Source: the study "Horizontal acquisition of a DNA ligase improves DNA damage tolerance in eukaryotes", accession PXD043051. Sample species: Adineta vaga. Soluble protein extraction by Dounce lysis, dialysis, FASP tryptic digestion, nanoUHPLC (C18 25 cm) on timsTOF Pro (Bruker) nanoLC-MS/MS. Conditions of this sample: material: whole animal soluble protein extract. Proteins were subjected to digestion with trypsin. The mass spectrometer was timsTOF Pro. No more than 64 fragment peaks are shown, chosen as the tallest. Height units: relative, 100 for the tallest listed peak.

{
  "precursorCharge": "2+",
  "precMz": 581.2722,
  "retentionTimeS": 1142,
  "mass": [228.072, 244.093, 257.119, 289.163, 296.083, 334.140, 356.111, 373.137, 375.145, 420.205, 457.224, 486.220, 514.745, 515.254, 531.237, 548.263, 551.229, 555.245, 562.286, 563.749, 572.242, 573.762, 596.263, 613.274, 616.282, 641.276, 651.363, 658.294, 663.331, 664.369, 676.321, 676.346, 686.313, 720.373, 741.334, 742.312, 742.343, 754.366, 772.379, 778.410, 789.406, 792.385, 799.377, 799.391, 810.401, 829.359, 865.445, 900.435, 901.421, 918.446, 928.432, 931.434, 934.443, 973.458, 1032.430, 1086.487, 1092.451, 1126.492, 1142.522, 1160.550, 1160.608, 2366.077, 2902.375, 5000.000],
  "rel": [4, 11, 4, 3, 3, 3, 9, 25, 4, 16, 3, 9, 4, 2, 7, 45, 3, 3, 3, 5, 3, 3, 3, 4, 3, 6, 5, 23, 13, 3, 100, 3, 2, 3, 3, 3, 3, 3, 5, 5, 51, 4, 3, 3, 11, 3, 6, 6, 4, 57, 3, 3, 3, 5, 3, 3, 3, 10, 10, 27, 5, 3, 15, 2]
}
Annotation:
289.163 y3
420.205 y4
548.263 y5
676.321 y6
789.406 y7
918.446 y8
244.093 b2
373.137 b3
486.220 b4
742.343 b6
531.237 y5-17
772.379 y7-17
900.435 y8-18
901.421 y8-17
356.111 b3-17
596.263 b5-18
Best candidate: DQEIQQMGGR
Reliability: 0.99
Modifications: none; Elemental formula: C45H76N16O18S; Intensity explained: 58%; Measured neutral mass: 1160.530 Da; Order taken from the database: D1-Q2, G8-R10